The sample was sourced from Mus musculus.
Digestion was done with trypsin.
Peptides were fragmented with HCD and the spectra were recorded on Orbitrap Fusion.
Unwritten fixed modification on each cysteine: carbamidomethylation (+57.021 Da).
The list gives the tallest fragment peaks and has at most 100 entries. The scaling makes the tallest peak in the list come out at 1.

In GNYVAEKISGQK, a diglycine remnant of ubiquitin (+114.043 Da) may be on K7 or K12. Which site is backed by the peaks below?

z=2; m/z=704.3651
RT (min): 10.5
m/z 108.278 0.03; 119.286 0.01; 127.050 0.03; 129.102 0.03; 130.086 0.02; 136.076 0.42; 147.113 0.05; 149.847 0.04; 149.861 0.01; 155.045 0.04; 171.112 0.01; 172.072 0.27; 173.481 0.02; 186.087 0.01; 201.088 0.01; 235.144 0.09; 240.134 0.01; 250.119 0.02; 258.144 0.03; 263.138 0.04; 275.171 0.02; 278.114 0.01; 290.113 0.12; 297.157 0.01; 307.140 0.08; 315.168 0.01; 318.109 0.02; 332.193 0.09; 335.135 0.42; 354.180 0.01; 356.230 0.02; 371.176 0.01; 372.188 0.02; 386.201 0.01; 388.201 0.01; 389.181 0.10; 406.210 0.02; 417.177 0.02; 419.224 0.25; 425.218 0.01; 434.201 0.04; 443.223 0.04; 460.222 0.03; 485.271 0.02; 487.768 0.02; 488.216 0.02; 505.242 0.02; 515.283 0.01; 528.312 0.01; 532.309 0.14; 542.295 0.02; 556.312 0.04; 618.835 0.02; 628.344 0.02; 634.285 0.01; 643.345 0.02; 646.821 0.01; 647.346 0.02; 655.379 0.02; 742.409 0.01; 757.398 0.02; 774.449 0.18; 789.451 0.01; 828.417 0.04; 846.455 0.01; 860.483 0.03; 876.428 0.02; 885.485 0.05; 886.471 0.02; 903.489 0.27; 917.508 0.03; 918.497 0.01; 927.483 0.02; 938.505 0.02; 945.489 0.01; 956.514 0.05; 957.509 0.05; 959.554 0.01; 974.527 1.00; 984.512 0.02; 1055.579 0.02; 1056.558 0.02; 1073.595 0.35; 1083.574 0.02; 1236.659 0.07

Localization to K7 is in line with y(3) at 332.193, y(4) at 419.224 and y(5) at 532.309; localization to K12 is not. The answer is K7, corresponding to GNYVAEK[+114.0429]ISGQK.

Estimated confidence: 99%
Peak assignments:
129.102 y(1)-18
130.086 y(1)-17
136.076 Imm-Y
147.113 y(1)
155.045 b(2)-17
171.112 VA internal
172.072 b(2)
186.087 GQ internal
201.088 AE internal
235.144 YV-28 internal
250.119 NY-28 internal
258.144 y(2)-17
263.138 YV internal
275.171 y(2)
278.114 NY internal
307.140 a(3)
315.168 y(3)-17
318.109 b(3)-17
332.193 y(3)
335.135 b(3)
354.180 EK[+114.0429]-18 internal
356.230 K[+114.0429]I internal
372.188 EK[+114.0429] internal
386.201 ISGQ internal
406.210 a(4)
417.177 b(4)-17
419.224 y(4)
425.218 AEK[+114.0429]-18 internal
434.201 b(4)
443.223 AEK[+114.0429] internal
485.271 EK[+114.0429]I internal
487.768 y(8)^2
488.216 b(5)-17
505.242 b(5)
515.283 y(5)-17
532.309 y(5)
542.295 VAEK[+114.0429] internal
556.312 AEK[+114.0429]I internal
618.835 y(10)^2
634.285 b(6)
774.449 y(6)
876.428 b(7)
885.485 y(7)-18
886.471 y(7)-17
903.489 y(7)
956.514 y(8)-18
957.509 y(8)-17
974.527 y(8)
1055.579 y(9)-18
1073.595 y(9)
1236.659 y(10)